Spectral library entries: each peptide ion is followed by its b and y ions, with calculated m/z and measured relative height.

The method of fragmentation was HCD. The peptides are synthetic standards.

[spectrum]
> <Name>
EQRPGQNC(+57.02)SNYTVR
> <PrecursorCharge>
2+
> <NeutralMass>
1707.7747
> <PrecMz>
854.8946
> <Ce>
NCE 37
175.119 [0.58] [y1]; 274.187 [0.12] [y2]; 375.235 [0.09] [y3]; 414.210 [0.38] [b3]; 538.298 [0.06] [y4]
648.294 [0.24] [y11^2]; 696.342 [0.07] [b6]; 726.344 [0.12] [y12^2]; 739.373 [0.13] [y6]; 790.373 [0.67] [y13^2]
899.404 [0.13] [y7]; 1013.447 [0.12] [y8]; 1141.505 [0.09] [y9]; 1171.491 [0.15] [b10]; 1198.527 [0.17] [y10]
1295.580 [1.00] [y11]; 1435.602 [0.09] [b12]

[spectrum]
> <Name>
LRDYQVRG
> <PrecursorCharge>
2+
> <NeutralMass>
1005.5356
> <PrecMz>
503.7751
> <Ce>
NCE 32
232.140 [0.12] [y2]; 270.192 [0.11] [b2]; 331.209 [0.07] [y3]; 338.674 [0.11] [b5^2]; 385.219 [0.28] [b3]
447.233 [0.18] [y7^2]; 459.267 [0.10] [y4]; 466.259 [0.36] [b7^2]; 548.283 [0.11] [b4]; 622.331 [0.45] [y5]
676.341 [0.39] [b5]; 737.358 [1.00] [y6]; 775.410 [0.40] [b6]

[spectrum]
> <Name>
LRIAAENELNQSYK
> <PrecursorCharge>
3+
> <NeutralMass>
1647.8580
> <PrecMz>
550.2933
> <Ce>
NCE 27
147.113 [0.11] [y1]; 199.108 [0.02] [y3^2]; 270.192 [0.06] [b2]; 310.176 [0.08] [y2]; 320.158 [0.02] [y5^2]
327.700 [0.03] [b6^2]; 376.701 [0.09] [y6^2]; 383.277 [0.02] [b3]; 384.722 [0.08] [b7^2]; 397.208 [0.18] [y3]
449.243 [0.16] [b8^2]; 454.314 [0.13] [b4]; 498.243 [0.03] [y8^2]; 525.267 [0.12] [y4]; 525.351 [0.33] [b5]
626.836 [0.02] [b11^2]; 639.310 [1.00] [y5]; 654.393 [0.43] [b6]; 752.394 [0.65] [y6]; 768.436 [0.37] [b7]
881.436 [0.18] [y7]; 897.479 [0.47] [b8]; 995.479 [0.10] [y8]; 1010.563 [0.03] [b9]

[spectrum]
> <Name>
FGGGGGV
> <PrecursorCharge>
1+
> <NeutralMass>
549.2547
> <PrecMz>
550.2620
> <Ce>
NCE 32
118.086 [0.33] [y1]; 175.108 [1.00] [y2]; 205.097 [0.65] [b2]; 232.129 [0.51] [y3]; 262.119 [0.58] [b3]
289.151 [0.61] [y4]; 319.140 [0.56] [b4]; 346.172 [0.76] [y5]; 376.162 [0.52] [b5]; 403.194 [0.83] [y6]
433.183 [0.58] [b6]

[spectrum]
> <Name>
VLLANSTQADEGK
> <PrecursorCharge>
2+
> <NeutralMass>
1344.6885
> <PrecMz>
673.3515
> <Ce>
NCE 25
147.113 [0.02] [y1]; 204.134 [0.11] [y2]; 213.160 [1.00] [b2]; 326.244 [0.43] [b3]; 333.177 [0.08] [y3]
397.281 [0.15] [b4]; 448.204 [0.10] [y4]; 475.215 [0.05] [y9^2]; 510.733 [0.03] [y10^2]; 511.324 [0.05] [b5]
519.241 [0.13] [y5]; 567.275 [0.40] [y11^2]; 598.356 [0.02] [b6]; 623.817 [0.10] [y12^2]; 647.299 [0.09] [y6]
748.347 [0.18] [y7]; 835.379 [0.26] [y8]; 898.499 [0.01] [b9]; 949.422 [0.50] [y9]; 1013.526 [0.01] [b10]
1020.459 [0.58] [y10]; 1133.543 [0.48] [y11]; 1246.627 [0.02] [y12]

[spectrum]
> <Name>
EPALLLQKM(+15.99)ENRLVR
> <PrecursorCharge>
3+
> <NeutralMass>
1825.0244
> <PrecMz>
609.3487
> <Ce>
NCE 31
175.119 [0.13] [y1]; 227.103 [0.03] [b2]; 298.140 [0.03] [b3]; 329.211 [0.11] [y5^2]; 387.271 [0.01] [y3]
393.733 [0.02] [y6^2]; 411.224 [0.02] [b4]; 467.250 [0.06] [y7^2]; 524.308 [0.02] [b5]; 531.298 [0.14] [y8^2]
595.327 [0.40] [y9^2]; 651.869 [1.00] [y10^2]; 657.415 [0.01] [y5]; 708.411 [0.74] [y11^2]; 764.953 [0.18] [y12^2]
765.451 [0.17] [b7]; 800.472 [0.28] [y13^2]; 848.998 [0.02] [y14^2]

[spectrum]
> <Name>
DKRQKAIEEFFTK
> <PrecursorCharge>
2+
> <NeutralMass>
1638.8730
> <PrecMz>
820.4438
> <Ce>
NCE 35
147.113 [0.52] [y1]; 244.129 [0.02] [b2]; 248.160 [1.00] [y2]; 364.214 [0.06] [b6^2]; 395.229 [0.45] [y3]
400.230 [0.14] [b3]; 420.756 [0.07] [b7^2]; 485.277 [0.16] [b8^2]; 528.289 [0.10] [b4]; 542.297 [0.26] [y4]
549.799 [0.42] [b9^2]; 623.333 [0.55] [b10^2]; 656.384 [0.11] [b5]; 671.340 [0.13] [y5]; 696.867 [0.27] [b11^2]
698.883 [0.05] [y11^2]; 727.421 [0.20] [b6]; 747.391 [0.14] [b12^2]; 762.930 [0.74] [y12^2]; 800.383 [0.09] [y6]
840.505 [0.22] [b7]; 969.548 [0.26] [b8]; 1098.590 [0.36] [b9]; 1112.599 [0.04] [y9]; 1245.659 [0.15] [b10]
1392.727 [0.08] [b11]

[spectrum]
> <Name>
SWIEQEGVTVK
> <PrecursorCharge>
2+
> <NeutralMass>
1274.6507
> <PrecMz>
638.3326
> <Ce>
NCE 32
147.113 [0.07] [y1]; 246.181 [0.05] [y2]; 274.119 [1.00] [b2]; 347.229 [0.20] [y3]; 387.203 [0.07] [b3]
446.297 [0.04] [y4]; 503.319 [0.16] [y5]; 516.245 [0.02] [b4]; 632.361 [0.14] [y6]; 760.420 [0.18] [y7]
889.463 [0.50] [y8]; 1002.547 [0.50] [y9]

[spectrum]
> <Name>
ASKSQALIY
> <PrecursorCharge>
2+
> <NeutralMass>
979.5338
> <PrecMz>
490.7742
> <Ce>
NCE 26
159.076 [0.01] [b2]; 182.081 [0.65] [y1]; 287.153 [0.03] [b6^2]; 295.165 [0.28] [y2]; 343.695 [0.16] [b7^2]
502.262 [0.04] [b5]; 573.299 [0.27] [b6]; 686.383 [1.00] [b7]; 799.467 [0.47] [b8]; 822.472 [0.03] [y7]
909.504 [0.01] [y8]